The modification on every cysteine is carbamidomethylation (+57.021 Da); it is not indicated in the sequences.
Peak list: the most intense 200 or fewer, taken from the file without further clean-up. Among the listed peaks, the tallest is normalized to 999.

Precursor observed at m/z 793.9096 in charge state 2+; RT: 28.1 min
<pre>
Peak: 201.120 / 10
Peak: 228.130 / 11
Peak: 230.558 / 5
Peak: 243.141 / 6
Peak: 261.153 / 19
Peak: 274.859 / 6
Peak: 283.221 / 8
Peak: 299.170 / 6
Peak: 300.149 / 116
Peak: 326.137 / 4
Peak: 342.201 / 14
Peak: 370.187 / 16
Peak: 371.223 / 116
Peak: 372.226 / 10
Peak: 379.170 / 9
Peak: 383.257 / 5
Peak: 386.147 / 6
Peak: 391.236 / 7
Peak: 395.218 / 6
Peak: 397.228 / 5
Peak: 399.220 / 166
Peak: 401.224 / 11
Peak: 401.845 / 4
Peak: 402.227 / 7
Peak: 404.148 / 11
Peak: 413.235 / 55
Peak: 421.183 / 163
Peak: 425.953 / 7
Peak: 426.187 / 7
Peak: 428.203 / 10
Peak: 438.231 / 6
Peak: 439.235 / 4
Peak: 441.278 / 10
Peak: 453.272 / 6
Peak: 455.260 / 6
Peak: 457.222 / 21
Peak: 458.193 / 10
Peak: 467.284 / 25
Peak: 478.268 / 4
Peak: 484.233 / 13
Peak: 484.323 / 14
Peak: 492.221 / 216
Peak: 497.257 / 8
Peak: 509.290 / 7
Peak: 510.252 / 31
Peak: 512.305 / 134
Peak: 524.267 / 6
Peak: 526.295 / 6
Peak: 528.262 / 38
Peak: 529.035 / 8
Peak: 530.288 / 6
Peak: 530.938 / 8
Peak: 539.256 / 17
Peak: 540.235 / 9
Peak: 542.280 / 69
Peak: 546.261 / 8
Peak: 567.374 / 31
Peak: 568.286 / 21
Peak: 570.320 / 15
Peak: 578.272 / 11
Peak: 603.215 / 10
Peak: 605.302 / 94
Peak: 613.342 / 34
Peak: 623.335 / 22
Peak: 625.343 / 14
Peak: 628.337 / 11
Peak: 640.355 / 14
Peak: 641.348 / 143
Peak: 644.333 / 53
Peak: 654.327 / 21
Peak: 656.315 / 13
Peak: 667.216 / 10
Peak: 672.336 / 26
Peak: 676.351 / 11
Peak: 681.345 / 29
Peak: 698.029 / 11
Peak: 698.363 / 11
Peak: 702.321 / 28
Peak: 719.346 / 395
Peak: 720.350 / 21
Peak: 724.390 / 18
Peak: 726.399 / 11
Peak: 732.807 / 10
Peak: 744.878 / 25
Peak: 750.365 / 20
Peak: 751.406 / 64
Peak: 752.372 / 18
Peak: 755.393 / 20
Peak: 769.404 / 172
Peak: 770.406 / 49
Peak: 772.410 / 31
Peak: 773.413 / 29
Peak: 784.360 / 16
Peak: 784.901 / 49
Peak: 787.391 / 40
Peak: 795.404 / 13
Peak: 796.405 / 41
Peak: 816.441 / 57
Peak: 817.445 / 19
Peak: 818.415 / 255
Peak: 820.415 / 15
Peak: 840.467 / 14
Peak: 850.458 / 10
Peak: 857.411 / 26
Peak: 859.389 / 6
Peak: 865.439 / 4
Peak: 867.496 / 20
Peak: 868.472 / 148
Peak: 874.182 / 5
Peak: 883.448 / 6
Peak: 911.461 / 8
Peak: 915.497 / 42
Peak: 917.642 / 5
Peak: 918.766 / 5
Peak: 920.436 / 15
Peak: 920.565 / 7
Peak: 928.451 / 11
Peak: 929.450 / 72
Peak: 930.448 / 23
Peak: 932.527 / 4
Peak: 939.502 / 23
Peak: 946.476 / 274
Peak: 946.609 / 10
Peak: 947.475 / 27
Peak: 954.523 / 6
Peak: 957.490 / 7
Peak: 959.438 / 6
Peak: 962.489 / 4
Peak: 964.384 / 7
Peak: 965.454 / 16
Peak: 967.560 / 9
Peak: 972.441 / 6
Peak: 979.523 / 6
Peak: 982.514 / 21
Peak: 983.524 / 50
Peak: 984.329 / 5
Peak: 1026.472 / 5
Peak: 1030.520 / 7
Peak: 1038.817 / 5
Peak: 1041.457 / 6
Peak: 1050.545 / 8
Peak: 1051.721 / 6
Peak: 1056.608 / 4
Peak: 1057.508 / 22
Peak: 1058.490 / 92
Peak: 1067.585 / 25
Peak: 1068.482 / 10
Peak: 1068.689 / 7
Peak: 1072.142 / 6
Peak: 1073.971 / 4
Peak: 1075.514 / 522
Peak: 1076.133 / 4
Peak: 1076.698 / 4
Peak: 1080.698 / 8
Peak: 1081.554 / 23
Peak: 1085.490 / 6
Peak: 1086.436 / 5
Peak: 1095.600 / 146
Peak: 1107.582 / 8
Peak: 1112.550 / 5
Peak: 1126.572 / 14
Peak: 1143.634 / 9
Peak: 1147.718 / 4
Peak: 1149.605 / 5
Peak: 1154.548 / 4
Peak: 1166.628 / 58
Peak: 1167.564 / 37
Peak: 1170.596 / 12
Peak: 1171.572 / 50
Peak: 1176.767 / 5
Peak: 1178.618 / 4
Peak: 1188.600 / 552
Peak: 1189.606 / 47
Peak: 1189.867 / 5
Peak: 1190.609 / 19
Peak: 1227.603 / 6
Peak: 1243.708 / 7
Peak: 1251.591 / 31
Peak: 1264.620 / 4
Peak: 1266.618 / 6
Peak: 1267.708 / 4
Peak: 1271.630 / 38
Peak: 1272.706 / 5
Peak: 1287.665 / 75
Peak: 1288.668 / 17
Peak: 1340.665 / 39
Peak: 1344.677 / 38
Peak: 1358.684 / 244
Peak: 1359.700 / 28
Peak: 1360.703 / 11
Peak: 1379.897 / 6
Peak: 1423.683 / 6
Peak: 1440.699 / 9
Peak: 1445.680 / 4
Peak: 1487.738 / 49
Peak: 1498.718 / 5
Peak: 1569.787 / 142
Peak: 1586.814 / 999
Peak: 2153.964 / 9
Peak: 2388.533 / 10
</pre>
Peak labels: 201.120 -> a2; 261.153 -> y2; 299.170 -> internal-NIA; 300.149 -> b3; 342.201 -> internal-VLE; 399.220 -> b4; 413.235 -> internal-EAVL; 421.183 -> y3; 455.260 -> internal-QVNI; 492.221 -> y4; 512.305 -> b5; 605.302 -> y5; 623.335 -> b6-H2O; 641.348 -> b6; 644.333 -> y11++; 702.321 -> y6-NH3; 719.346 -> y6; 720.350 -> y6 iso1; 752.372 -> b7-NH3; 769.404 -> b7; 770.406 -> b7 iso1; 784.901 -> precursor-H2O++; 818.415 -> y7; 850.458 -> b8-H2O; 868.472 -> b8; 929.450 -> y8-NH3; 930.448 -> y8-NH3 iso1; 946.476 -> y8; 947.475 -> y8 iso1; 954.523 -> a9; 982.514 -> b9; 1057.508 -> y9-H2O; 1058.490 -> y9-NH3; 1075.514 -> y9; 1095.600 -> b10; 1149.605 -> b11-NH3; 1166.628 -> b11; 1170.596 -> y10-H2O; 1171.572 -> y10-NH3; 1188.600 -> y10; 1189.606 -> y10 iso1; 1190.609 -> y10 iso2; 1287.665 -> y11; 1288.668 -> y11 iso1; 1358.684 -> y12; 1423.683 -> b13-NH3; 1440.699 -> b13; 1487.738 -> y13; 1586.814 -> precursor
Match: VEAVLEQVNIACNK (confidence 99%)
Calculated mass: 1585.8134 Da
Mass error: -5.5 ppm
Share of listed intensity explained: 71%
Bonds covered: 13 of 13
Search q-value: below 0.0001
Source protein: Serine hydroxymethyltransferase (PDIGIT_LOCUS11891, A0A9W4UPI5)
Species: Periconia digitata
Observed mass: 1585.805 Da
Order not fixed by the main ion series: none

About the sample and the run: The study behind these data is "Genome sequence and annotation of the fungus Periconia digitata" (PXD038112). Biological source: Periconia digitata. The sample was digested using trypsin. Measured on timsTOF Pro.